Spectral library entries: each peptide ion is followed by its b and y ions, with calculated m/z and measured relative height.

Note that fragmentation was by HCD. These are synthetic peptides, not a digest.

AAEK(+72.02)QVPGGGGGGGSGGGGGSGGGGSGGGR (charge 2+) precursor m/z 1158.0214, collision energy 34
1616.676 = 999 "y24"
472.240 = 254 "b4"
808.841 = 173 "y24^2"
600.299 = 159 "b5"
699.367 = 110 "b6"
1033.441 = 106 "y15"
175.119 = 96 "y1"
1715.744 = 76 "y25"
1519.623 = 71 "y23"
1462.601 = 56 "y22"
661.301 = 51 "y9"
272.124 = 49 "b3"
1120.473 = 48 "y16"
862.376 = 47 "y12"
1177.494 = 47 "y17"
919.398 = 47 "y13"
805.355 = 46 "y11"
1348.558 = 45 "y20"
1291.537 = 44 "y19"
1405.580 = 44 "y21"
346.183 = 44 "y4"
604.280 = 43 "y8"
976.419 = 40 "y14"
547.258 = 32 "y7"
1234.516 = 31 "y18"
143.081 = 26 "b2"
748.333 = 25 "y10"
490.237 = 23 "y6"

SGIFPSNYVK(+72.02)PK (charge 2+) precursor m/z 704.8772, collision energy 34
1004.541 = 999 "y8"
258.145 = 643 "b3"
244.166 = 415 "y2"
444.282 = 341 "y3"
502.774 = 318 "y8^2"
907.488 = 262 "y7"
1151.609 = 156 "y9"
576.308 = 151 "y9^2"
820.456 = 136 "y6"
543.350 = 109 "y4"
147.113 = 100 "y1"
706.413 = 94 "y5"
1165.589 = 78 "b10"
405.213 = 43 "b4"
703.341 = 20 "b7"
145.061 = 17 "b2"
589.298 = 16 "b6"

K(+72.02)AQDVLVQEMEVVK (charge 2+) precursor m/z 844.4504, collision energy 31
1074.586 = 999 "y9"
272.160 = 963 "b2"
515.246 = 589 "b4"
961.502 = 580 "y8"
400.219 = 543 "b3"
1416.740 = 503 "y12"
1288.682 = 474 "y11"
862.434 = 474 "y7"
147.113 = 408 "y1"
708.874 = 321 "y12^2"
605.333 = 305 "y5"
614.314 = 291 "b5"
246.181 = 261 "y2"
734.375 = 257 "y6"
1173.655 = 246 "y10"
345.250 = 171 "y3"
474.292 = 168 "y4"
727.398 = 148 "b6"
1487.777 = 136 "y13"
826.467 = 112 "b7"
1083.568 = 63 "b9"
1214.609 = 30 "b10"
954.525 = 27 "b8"
537.797 = 27 "y9^2"
413.737 = 22 "b7^2"
477.766 = 15 "b8^2"
771.398 = 14 "b13^2"
607.808 = 13 "b10^2"
672.329 = 11 "b11^2"
1442.720 = 10 "b12"
1541.788 = 9 "b13"
1343.651 = 5 "b11"

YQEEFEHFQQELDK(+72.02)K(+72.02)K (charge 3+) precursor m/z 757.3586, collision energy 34
347.229 = 999 "y2"
292.129 = 888 "b2"
547.345 = 679 "y3"
1307.684 = 668 "y9"
775.456 = 657 "y5"
662.372 = 619 "y4"
147.113 = 602 "y1"
989.973 = 538 "y14^2"
787.396 = 393 "y11^2"
722.875 = 376 "y10^2"
904.499 = 373 "y6"
1032.557 = 371 "y7"
1160.616 = 299 "y8"
925.452 = 183 "y13^2"
421.172 = 163 "b3"
1444.743 = 147 "y10"
860.931 = 145 "y12^2"
963.384 = 89 "b7"

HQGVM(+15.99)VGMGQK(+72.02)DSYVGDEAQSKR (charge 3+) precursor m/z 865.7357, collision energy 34
890.433 = 999 "y8"
989.501 = 491 "y9"
175.119 = 467 "y1"
1354.623 = 345 "y12"
1152.564 = 271 "y10"
1041.460 = 256 "b10"
1239.596 = 230 "y11"
589.342 = 212 "y5"
718.384 = 210 "y6"
266.125 = 186 "b2"
833.411 = 157 "y7"
422.215 = 145 "b4"
856.380 = 144 "b8"

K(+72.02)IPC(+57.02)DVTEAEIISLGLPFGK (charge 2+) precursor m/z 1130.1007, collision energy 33
448.255 = 999 "y4"
818.477 = 299 "y8"
618.361 = 242 "y6"
1474.815 = 178 "y14"
1244.725 = 177 "y12"
204.134 = 173 "y2"
931.561 = 168 "y9"
1173.688 = 135 "y11"
1044.645 = 117 "y10"
1373.767 = 105 "y13"
731.445 = 101 "y7"
351.203 = 97 "y3"
314.207 = 86 "b2"
561.340 = 86 "y5"
1688.911 = 79 "y16"
147.113 = 42 "y1"
1573.884 = 36 "y15"
924.974 = 21 "y17^2"
411.260 = 15 "b3"

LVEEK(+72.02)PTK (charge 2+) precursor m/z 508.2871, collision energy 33
803.415 = 999 "y6"
345.213 = 767 "y3"
902.483 = 272 "y7"
545.329 = 245 "y4"
213.160 = 233 "b2"
674.372 = 167 "y5"
147.113 = 113 "y1"
248.160 = 74 "y2"
451.745 = 35 "y7^2"
342.202 = 18 "b3"
471.245 = 6 "b4"

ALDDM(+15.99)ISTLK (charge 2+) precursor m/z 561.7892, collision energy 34
938.450 = 999 "y8"
185.128 = 462 "b2"
448.277 = 322 "y4"
147.113 = 292 "y1"
561.361 = 204 "y5"
823.423 = 179 "y7"
260.197 = 136 "y2"
361.245 = 131 "y3"
708.396 = 122 "y6"
562.218 = 102 "b5"
300.155 = 54 "b3"
1051.534 = 42 "y9"

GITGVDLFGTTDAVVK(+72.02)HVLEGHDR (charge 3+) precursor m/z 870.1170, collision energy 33
962.480 = 999 "y8"
1162.596 = 785 "y9"
1261.665 = 770 "y10"
903.461 = 742 "y16^2"
976.995 = 710 "y17^2"
726.353 = 608 "y6"
825.421 = 570 "y7"
484.226 = 520 "y4"
1091.050 = 415 "y19^2"
171.113 = 414 "b2"
175.119 = 324 "y1"
1033.537 = 269 "y18^2"
1360.733 = 264 "y11"
613.269 = 258 "y5"
716.389 = 249 "y12^2"
329.182 = 192 "b4"
1431.770 = 192 "y12"
272.160 = 180 "b3"
824.426 = 168 "y14^2"
428.250 = 140 "b5"
874.950 = 133 "y15^2"
1546.797 = 132 "y13"
543.277 = 114 "b6"
1169.095 = 108 "y21^2"
1647.845 = 98 "y14"
581.802 = 96 "y9^2"
1219.619 = 94 "y22^2"
773.902 = 92 "y13^2"
427.205 = 88 "y3"
631.336 = 86 "y10^2"
1805.914 = 80 "y16"
290.146 = 80 "y2"
481.744 = 74 "y8^2"
680.870 = 69 "y11^2"
656.361 = 68 "b7"
1140.585 = 56 "y20^2"
1748.893 = 32 "y15"
1160.103 = 22 "b22^2"
803.430 = 22 "b8"
1952.982 = 21 "y17"

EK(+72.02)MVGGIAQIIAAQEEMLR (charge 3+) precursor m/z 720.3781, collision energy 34
947.461 = 999 "y8"
1060.546 = 676 "y9"
876.424 = 660 "y7"
787.402 = 451 "b7"
986.498 = 261 "b9"
805.387 = 253 "y6"
674.318 = 246 "b6"
677.329 = 211 "y5"
1173.630 = 195 "y10"
429.723 = 181 "b8^2"
175.119 = 174 "y1"
548.286 = 151 "y4"
858.439 = 151 "b8"
330.166 = 132 "b2"
419.243 = 104 "y3"
461.206 = 90 "b3"
288.203 = 68 "y2"
1099.582 = 65 "b10"
493.752 = 61 "b9^2"
560.275 = 59 "b4"
550.294 = 53 "b10^2"
394.205 = 51 "b7^2"
1301.688 = 44 "y11"
617.296 = 21 "b5"

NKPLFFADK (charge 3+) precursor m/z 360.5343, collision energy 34
147.113 = 999 "y1"
262.140 = 849 "y2"
333.177 = 750 "y3"
480.245 = 410 "y4"
453.282 = 254 "b4"
243.145 = 220 "b2"
627.314 = 58 "y5"
340.198 = 49 "b3"
600.350 = 36 "b5"